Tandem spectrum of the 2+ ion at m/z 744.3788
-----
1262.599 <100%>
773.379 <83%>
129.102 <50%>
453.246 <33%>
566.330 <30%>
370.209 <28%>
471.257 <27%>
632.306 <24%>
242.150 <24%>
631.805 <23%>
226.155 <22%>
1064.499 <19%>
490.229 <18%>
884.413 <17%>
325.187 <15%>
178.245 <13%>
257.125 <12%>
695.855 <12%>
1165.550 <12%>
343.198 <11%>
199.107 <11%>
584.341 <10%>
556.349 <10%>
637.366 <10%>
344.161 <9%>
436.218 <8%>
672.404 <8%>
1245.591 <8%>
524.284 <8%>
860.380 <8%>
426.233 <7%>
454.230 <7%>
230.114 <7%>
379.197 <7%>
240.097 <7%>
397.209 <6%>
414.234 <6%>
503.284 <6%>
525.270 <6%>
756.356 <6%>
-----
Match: PKPTYQPASDQQK - 90%
Calculated mass: 1486.7416 Da; Bonds covered: 5 of 12; Neutral mass: 1486.743 Da; Peptide ends: one end was not made by the enzyme; Residues whose order the peaks leave open: Y5-Q6, P7-K13
Ion assignments: 129.102 y(1)-H2O+; 199.107 int(PT); 226.155 b(2)+; 257.125 int(QQ); 490.229 int(PTYQ); 631.805 y(11)++; 632.306 y(11)++ isotope; 695.855 y(12)++; 756.356 y(7)-NH3+; 773.379 y(7)+; 884.413 y(8)-NH3+; 1064.499 y(9)+; 1165.550 y(10)+; 1262.599 y(11)+

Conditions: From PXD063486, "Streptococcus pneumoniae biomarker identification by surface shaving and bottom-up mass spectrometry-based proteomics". The origin of the sample is Streptococcus pneumoniae. The sample: strain: CCUG 17113; material: intact cells (surface-shaved peptides); medium: Columbia agar with 5% horse blood; time: 18 h (stationary phase); extract: trypsin surface shaving; method: Orbitrap Fusion Lumos, DDA. Proteolytic enzyme: trypsin.